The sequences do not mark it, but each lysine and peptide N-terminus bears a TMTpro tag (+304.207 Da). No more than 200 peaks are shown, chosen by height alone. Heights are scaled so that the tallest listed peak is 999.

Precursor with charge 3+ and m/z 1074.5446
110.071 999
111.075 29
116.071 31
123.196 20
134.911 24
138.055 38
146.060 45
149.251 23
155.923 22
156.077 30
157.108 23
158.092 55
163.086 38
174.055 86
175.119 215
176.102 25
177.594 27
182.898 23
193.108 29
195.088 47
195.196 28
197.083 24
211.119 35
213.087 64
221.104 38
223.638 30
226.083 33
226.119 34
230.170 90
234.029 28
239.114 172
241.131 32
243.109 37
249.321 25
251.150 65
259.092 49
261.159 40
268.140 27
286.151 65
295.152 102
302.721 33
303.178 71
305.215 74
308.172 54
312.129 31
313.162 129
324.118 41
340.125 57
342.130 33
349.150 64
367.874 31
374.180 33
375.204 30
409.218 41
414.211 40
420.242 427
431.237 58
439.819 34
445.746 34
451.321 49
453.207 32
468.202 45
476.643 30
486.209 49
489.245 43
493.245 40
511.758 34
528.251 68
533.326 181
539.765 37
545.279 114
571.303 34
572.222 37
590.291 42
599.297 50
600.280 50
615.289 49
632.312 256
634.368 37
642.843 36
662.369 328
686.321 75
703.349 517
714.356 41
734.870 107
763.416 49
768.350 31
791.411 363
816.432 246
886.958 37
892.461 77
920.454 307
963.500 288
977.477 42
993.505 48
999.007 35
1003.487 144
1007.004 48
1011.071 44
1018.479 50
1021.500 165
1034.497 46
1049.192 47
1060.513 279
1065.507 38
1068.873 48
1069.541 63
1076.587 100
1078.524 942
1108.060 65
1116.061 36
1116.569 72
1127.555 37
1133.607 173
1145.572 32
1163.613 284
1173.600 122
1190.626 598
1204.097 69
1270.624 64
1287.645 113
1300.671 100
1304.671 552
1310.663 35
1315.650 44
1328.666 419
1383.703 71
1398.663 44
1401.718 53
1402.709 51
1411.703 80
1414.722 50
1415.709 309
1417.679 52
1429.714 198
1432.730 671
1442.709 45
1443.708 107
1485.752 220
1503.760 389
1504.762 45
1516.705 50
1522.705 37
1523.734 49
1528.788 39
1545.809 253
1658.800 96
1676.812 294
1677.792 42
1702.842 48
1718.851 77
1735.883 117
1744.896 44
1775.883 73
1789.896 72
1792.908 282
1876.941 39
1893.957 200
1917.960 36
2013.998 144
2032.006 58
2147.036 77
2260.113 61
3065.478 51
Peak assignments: 110.071 Imm-H | 111.075 Imm-H M+1 | 157.108 y1-H2O | 158.092 y1-NH3 | 175.119 y1 | 211.119 HT-CO internal | 221.104 HT-H2O internal | 239.114 HT internal | 243.109 QN internal | 251.150 LH internal | 259.092 EE internal | 261.159 LF internal | 286.151 y2-NH3 | 303.178 y2 | 305.215 tag ion | 308.172 GLH internal | 349.150 TGW(+3.99) internal | 375.204 GGLF internal | 409.218 TGLH internal | 414.211 y3-NH3 | 420.242 b1 | 431.237 y3 | 486.209 HTGW(+3.99) internal | 489.245 GW(+3.99)IQ internal | 528.251 y4-NH3 | 533.326 b2 | 545.279 y4 | 615.289 y5-NH3 | 632.312 y5 | 634.368 a3 | 662.369 b3 | 686.321 y6-NH3 | 703.349 y6 | 734.870 b11-H2O^2 | 763.416 a4 | 791.411 b4 | 816.432 y7 | 892.461 a5 | 920.454 b5 | 963.500 y8 | 993.505 a6 | 1003.487 b6-H2O | 1007.004 y18-H2O^2 | 1021.500 b6 | 1060.513 b7-H2O | 1068.873 parent-NH3^3 | 1076.587 y9 | 1078.524 b7 | 1133.607 y10 | 1173.600 b8-H2O | 1190.626 y11 | 1287.645 y12-NH3 | 1300.671 a9 | 1304.671 y12 | 1310.663 b9-H2O | 1328.666 b9 | 1401.718 a10 | 1411.703 b10-H2O | 1414.722 y13-H2O | 1415.709 y13-NH3 | 1429.714 b10 | 1432.730 y13 | 1528.788 y14-NH3 | 1545.809 y14 | 1658.800 b12-H2O | 1676.812 b12 | 1718.851 y15-NH3 | 1735.883 y15 | 1775.883 y16-NH3 | 1789.896 b13 | 1792.908 y16 | 1876.941 y17-NH3 | 1893.957 y17 | 1917.960 b14 | 2013.998 b15-H2O | 2032.006 b15
Top candidate: DLEEETGLHTGW(+3.99)IQNGGLFIASNQQR (fairly high)
Mods: oxidation to kynurenine on W12
Calculated monoisotopic mass: 3220.6074 Da
Matched intensity: 73%
Cleavages seen: 24 of 25
Protein match: Sarcosine dehydrogenase, mitochondrial (Sardh, Q99LB7)
Protein positions: 137-162
Stretches of unproven order: L8-H9

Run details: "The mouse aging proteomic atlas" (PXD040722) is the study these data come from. The biological material was derived from Mus musculus. Sample details: strain: C57BL/6J; genotype: wild type; mixed in run: ages 6, 15, 24 and 30 months. The peptides result from digestion with trypsin. Instrument for these spectra: Orbitrap Fusion Lumos.